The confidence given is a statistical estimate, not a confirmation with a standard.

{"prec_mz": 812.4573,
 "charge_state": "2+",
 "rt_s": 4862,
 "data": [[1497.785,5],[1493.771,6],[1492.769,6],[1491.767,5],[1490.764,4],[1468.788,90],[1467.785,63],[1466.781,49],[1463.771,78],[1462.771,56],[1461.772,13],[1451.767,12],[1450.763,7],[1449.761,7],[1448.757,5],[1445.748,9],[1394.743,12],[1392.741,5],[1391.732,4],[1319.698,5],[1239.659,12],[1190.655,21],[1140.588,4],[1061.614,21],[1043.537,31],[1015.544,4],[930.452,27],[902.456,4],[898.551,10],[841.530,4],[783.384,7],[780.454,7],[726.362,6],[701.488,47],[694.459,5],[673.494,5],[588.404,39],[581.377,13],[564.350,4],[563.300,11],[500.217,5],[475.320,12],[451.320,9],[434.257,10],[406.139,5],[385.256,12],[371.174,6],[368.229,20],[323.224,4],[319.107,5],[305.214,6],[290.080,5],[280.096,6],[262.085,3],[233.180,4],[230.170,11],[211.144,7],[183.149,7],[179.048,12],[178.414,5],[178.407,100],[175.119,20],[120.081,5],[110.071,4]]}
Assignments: 175.119 (y1 +R), 385.256 (y3 +PL), 581.377 (y5 +PV), 694.459 (y6 +L), 841.530 (y7 +F), 898.551 (y8 +G), 1061.614 (y9 +Y), 1190.655 (y10 +E), 434.257 (b1 +(tmtpro)-E), 563.300 (b2 +E), 726.362 (b3 +Y), 783.384 (b4 +G), 930.452 (b5 +F), 1043.537 (b6 +L), 1140.588 (b7 +P), 1239.659 (b8 +V), 368.229 (y3-NH3), 564.350 (y5-NH3), 902.456 (a5), 1015.544 (a6), 120.081 (Imm-F), 305.214 (intact tag)
Best match: (tmtpro)-EEYGFLPVPLR
ID confidence: confident
PTMs: a TMTpro tag on the N-terminus
Formula: C71[13C]7H119N15[15N]2O20
Calculated monoisotopic mass: 1622.8993 Da
Matched intensity: 26%
Bond coverage: 9 of 10
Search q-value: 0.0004
Protein's organism: Homo sapiens
Measured neutral mass: 1622.900 Da
Residues the ladder does not order: P9-L10

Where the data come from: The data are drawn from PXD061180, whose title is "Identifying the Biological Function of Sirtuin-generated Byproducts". Species: Homo sapiens. The sample: strain: HCT116; material: cell lysate; extract: soluble fraction after 48-58 °C heat gradient; multiplexed treatments: water control, O-acetyl-ADP-ribose, ADP-ribose, nicotinamide, NAD, AMP (1 mM each). Digestion protease: trypsin. Setup: Orbitrap Fusion Lumos, HCD.